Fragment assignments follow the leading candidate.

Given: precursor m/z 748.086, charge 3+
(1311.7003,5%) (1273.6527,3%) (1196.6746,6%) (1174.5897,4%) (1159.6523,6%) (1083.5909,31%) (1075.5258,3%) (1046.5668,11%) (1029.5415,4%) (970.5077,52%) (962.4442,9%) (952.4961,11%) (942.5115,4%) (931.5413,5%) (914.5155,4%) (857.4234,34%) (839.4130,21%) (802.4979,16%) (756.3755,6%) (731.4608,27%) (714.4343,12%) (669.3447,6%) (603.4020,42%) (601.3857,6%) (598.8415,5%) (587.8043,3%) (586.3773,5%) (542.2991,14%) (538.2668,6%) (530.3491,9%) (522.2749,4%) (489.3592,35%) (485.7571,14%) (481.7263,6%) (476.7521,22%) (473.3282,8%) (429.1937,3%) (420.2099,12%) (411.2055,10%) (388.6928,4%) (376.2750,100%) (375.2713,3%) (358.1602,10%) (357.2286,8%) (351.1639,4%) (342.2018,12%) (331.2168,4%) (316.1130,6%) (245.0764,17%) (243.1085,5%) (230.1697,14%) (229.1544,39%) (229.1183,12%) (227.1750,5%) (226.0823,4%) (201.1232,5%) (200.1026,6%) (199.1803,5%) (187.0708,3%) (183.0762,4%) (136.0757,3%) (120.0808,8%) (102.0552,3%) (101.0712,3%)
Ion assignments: 376.2750 is y1 +K(tmt), 489.3592 is y2 +I, 603.4020 is y3 +N, 731.4608 is y4 +Q, 802.4979 is y5 +A, 931.5413 is y6 +E, 1046.5668 is y7 +D, 1159.6523 is y8 +L, 522.2749 is b2 +(tmt)-YE, 669.3447 is b3 +F, 756.3755 is b4 +S, 857.4234 is b5 +T, 970.5077 is b6 +I, 1083.5909 is b7 +I, 1196.6746 is b8 +L, 1311.7003 is b9 +D, 586.3773 is y3-NH3, 714.4343 is y4-NH3, 914.5155 is y6-NH3, 1029.5415 is y7-NH3, 839.4130 is b5-H2O, 952.4961 is b6-H2O, 942.5115 is a6, 199.1803 is int II-CO, 200.1026 is int AQ, 201.1232 is int LD-CO, 227.1750 is int II, 229.1183 is int LD, 243.1085 is int QN, 245.0764 is int DE, 316.1130 is int DEA, 342.2018 is int ILD, 358.1602 is int LDE, 101.0712 is immonium Q, 102.0552 is immonium E, 120.0808 is immonium F, 136.0757 is immonium Y, 230.1697 is cleaved tag
First choice: (tmt)-YEFSTIILDEAQNIK(tmt) [99%]
Elemental formula: C97[13C]8H166N20[15N]2O31
Theoretical neutral mass: 2241.2298 Da
Bonds covered: 13 of 14
Species: Oceanidesulfovibrio marinus
Measured neutral mass: 2241.236 Da

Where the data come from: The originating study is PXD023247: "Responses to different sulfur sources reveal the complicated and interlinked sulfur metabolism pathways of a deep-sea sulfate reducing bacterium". The biological material was derived from Oceanidesulfovibrio marinus. The sample: run type: fraction series; strain: CS1; material: cells. Proteins were subjected to digestion with trypsin. Instrument: Q Exactive Plus, HCD.